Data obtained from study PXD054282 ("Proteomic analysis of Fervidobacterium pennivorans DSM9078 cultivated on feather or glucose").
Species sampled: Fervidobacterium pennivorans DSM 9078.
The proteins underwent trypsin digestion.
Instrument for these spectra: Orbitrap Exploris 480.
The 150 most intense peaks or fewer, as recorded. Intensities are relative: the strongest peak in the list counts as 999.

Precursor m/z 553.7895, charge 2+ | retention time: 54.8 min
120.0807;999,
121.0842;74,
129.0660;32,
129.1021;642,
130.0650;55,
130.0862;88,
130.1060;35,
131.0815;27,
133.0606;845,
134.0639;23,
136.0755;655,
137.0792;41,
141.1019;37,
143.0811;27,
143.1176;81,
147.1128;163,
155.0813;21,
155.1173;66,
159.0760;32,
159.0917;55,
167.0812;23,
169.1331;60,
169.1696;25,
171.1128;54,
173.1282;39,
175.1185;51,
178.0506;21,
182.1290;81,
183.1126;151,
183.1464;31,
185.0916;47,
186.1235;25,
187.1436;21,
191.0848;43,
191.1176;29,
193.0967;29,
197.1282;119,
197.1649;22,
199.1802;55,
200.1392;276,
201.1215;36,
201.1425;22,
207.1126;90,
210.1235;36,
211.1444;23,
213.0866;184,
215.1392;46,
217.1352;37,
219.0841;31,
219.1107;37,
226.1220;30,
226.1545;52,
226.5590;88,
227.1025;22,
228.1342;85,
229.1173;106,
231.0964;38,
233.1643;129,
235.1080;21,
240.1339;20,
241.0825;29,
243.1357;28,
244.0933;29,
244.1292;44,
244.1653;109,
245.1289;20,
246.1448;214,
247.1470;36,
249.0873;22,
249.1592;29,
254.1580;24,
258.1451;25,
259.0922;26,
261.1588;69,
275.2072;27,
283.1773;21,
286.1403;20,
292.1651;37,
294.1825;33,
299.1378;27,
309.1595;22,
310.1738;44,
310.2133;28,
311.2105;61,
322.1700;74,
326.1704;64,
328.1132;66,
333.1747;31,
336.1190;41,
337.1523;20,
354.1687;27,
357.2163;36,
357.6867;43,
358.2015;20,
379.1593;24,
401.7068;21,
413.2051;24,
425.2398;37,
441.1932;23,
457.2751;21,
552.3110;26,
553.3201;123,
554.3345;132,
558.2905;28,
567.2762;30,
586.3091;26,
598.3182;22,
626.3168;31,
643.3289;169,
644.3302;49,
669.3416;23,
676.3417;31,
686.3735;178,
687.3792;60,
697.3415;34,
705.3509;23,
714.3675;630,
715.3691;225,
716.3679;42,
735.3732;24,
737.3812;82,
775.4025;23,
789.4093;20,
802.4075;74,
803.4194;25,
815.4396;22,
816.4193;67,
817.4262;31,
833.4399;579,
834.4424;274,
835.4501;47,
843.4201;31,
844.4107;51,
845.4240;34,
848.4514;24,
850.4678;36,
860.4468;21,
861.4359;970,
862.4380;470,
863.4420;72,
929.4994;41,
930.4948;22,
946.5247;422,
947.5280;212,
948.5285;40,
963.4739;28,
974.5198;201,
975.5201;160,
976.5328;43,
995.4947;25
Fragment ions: 133.0606: y1, 246.1448: y2, 254.1580: b2, 586.3091: b5, 643.3289: b6, 322.1700: b6²⁺, 714.3675: b7, 357.6867: b7²⁺, 861.4359: b8, 974.5198: b9, 228.1342: y2-H2O, 229.1173: y2-NH3, 697.3415: b7-NH3, 843.4201: b8-H2O, 844.4107: b8-NH3, 686.3735: a7, 833.4399: a8, 946.5247: a9, 120.0807: imm. F, 121.0842: imm. F iso1, 134.0639: y1 iso1, 247.1470: y2 iso1, 644.3302: b6 iso1, 687.3792: a7 iso1, 715.3691: b7 iso1, 716.3679: b7 iso2, 834.4424: a8 iso1, 835.4501: a8 iso2, 862.4380: b8 iso1, 863.4420: b8 iso2, 947.5280: a9 iso1, 948.5285: a9 iso2, 975.5201: b9 iso1
Rank 1: RPFANGAFLN, 99%
Modified residues: none | Formula: C51H75N15O13 | Calculated monoisotopic mass: 1105.5669 Da | Mass error: -2.2 ppm | Share of listed intensity explained: 53% | Bond coverage: 6 of 9 | Species: Fervidobacterium pennivorans